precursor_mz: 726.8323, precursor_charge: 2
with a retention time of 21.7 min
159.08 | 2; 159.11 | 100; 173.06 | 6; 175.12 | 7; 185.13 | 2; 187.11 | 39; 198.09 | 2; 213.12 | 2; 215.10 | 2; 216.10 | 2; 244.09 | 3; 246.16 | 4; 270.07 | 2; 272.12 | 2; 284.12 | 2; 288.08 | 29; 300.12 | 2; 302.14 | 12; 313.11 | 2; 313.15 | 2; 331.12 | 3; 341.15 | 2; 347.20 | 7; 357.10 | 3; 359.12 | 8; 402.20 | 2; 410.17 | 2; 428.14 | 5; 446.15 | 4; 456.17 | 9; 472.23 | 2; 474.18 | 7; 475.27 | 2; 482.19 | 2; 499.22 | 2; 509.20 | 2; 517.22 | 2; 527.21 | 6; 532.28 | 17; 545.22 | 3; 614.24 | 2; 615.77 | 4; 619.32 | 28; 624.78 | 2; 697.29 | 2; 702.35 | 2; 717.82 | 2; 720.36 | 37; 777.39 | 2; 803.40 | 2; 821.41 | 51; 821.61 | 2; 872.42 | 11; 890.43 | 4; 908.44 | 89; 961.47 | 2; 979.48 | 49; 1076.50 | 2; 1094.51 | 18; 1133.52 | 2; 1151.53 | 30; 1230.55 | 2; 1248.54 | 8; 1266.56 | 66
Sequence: SVDGDASTTSGQTAR (very high, 99%)
Mods: none; Chemical formula: C55H93N19O27; Error: +0.8 ppm; Share of listed intensity explained: 91%; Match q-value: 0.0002; Protein match: Reelin domain-containing protein (RvY_09979, A0A1D1VB89); Protein's organism: Ramazzottius varieornatus
Ions assigned:
159.08 | 2 [internal-AS]; 159.11 | 100 [a2]; 173.06 | 6 [internal-DG]; 175.12 | 7 [y1]; 185.13 | 2 [?]; 187.11 | 39 [b2]; 198.09 | 2 [?]; 213.12 | 2 [?]; 215.10 | 2 [internal-VD]; 216.10 | 2 [?]; 244.09 | 3 [internal-GDA]; 246.16 | 4 [y2]; 270.07 | 2 [?]; 272.12 | 2 [internal-VDG]; 284.12 | 2 [b3-H2O]; 288.08 | 29 [internal-DGD]; 300.12 | 2 [?]; 302.14 | 12 [b3]; 313.11 | 2 [?]; 313.15 | 2 [?]; 331.12 | 3 [internal-GDAS]; 341.15 | 2 [b4-H2O]; 347.20 | 7 [y3]; 357.10 | 3 [?]; 359.12 | 8 [?]; 402.20 | 2 [y8-H2O(2+)]; 410.17 | 2 [?]; 428.14 | 5 [?]; 446.15 | 4 [?]; 456.17 | 9 [b5-H2O]; 472.23 | 2 [?]; 474.18 | 7 [b5]; 475.27 | 2 [y4]; 482.19 | 2 [?]; 499.22 | 2 [?]; 509.20 | 2 [?]; 517.22 | 2 [a6]; 527.21 | 6 [b6-H2O]; 532.28 | 17 [y5]; 545.22 | 3 [b6]; 614.24 | 2 [b7-H2O]; 615.77 | 4 [?]; 619.32 | 28 [y6]; 624.78 | 2 [y13-H2O(2+)]; 697.29 | 2 [?]; 702.35 | 2 [y7-H2O]; 717.82 | 2 [precursor-H2O(2+)]; 720.36 | 37 [y7]; 777.39 | 2 [?]; 803.40 | 2 [y8-H2O]; 821.41 | 51 [y8]; 821.61 | 2 [?]; 872.42 | 11 [?]; 890.43 | 4 [y9-H2O]; 908.44 | 89 [y9]; 961.47 | 2 [y10-H2O]; 979.48 | 49 [y10]; 1076.50 | 2 [y11-H2O]; 1094.51 | 18 [y11]; 1133.52 | 2 [y12-H2O]; 1151.53 | 30 [y12]; 1230.55 | 2 [?]; 1248.54 | 8 [y13-H2O]; 1266.56 | 66 [y13]

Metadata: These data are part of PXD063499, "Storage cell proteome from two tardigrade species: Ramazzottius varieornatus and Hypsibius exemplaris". Organisms in this study: Ramazzottius varieornatus and Hypsibius exemplaris. Sample conditions: material: storage cells; treatment: starved 48 h. Enzymatic digestion was performed using trypsin. MS/MS on Orbitrap Exploris 480, fragmentation by HCD.